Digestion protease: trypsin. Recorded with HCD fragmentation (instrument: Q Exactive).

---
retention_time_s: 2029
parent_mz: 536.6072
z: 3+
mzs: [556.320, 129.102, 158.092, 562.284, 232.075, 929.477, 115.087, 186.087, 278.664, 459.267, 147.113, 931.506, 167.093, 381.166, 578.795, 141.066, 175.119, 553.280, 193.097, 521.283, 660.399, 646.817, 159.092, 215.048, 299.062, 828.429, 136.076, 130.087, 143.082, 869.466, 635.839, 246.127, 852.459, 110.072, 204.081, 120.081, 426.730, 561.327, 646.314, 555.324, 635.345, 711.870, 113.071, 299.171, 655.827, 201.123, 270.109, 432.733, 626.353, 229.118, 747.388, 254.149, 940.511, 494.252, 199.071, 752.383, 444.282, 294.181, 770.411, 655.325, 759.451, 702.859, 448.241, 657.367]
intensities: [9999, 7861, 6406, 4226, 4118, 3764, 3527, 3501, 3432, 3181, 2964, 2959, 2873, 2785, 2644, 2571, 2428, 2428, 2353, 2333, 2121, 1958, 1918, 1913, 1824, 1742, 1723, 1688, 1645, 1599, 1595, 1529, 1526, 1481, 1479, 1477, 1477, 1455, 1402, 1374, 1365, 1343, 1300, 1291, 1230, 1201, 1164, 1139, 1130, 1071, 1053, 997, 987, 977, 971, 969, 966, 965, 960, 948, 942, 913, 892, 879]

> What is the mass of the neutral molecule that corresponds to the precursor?
The neutral mass is 1606.800 Da, from (m/z − 1.00728) × 3.

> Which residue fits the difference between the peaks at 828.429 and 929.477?
Peak-to-peak difference 101.048; matches threonine (T), residue mass 101.048.

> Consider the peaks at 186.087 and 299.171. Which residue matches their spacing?
A gap of 113.084 fits leucine or isoleucine (L/I), residue mass 113.084.

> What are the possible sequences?
NALWH(cam)TGNTPGQVR
Confidence: probable

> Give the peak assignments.
y5+ (556.320); a2+ (158.092); y10++ (562.284); y9+ (929.477); b2+ (186.087); y5++ (278.664); y4+ (459.267); int(WH(cam)) (381.166); y1+ (175.119); y10-H2O++ (553.280); y11-NH3++ (646.817); imm(W) (159.092); y8+ (828.429); imm(H) (110.072); y11-H2O++ (646.314); y12++ (711.870); b3+ (299.171); y11++ iso1 (655.827); y13++ (747.388); int(LWH(cam)) (494.252); y11++ (655.325); y12-H2O++ (702.859); y6+ (657.367)

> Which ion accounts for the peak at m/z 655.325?
The ion observed at m/z 655.325 is y11++. It represents the last 11 residues (WHTGNTPGQVR), charge 2+.

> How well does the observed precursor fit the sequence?
The error is +2.1 ppm, given a calculated m/z of 536.6061.

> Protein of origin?
Thrombospondin-1 (THBS1, P07996), residues 1078 to 1091; it is shared, with other genes numbering 1.